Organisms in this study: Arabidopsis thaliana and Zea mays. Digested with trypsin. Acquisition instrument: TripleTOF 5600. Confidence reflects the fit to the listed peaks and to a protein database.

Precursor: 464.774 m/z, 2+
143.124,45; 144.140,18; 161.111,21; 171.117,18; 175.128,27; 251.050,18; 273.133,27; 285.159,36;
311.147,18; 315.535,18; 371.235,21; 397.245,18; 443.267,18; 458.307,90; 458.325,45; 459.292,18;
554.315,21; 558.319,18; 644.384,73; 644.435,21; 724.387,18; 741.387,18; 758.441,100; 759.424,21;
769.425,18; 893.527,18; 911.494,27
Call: GINWALVR
Conf.: high, 90%
Other contenders: none close
Modified residues: none; Calculated mass: 927.5290 Da; Share of listed intensity explained: 47%; Cleavages seen: 3 of 7; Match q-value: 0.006; Stretches of unproven order: G1-I2, A5-R8
Ions assigned: a2+ at 143.124; b2+ at 171.117; b3+ at 285.159; y4+ at 458.307; y5+ at 644.384; y6-NH3+ at 741.387; y6+ at 758.441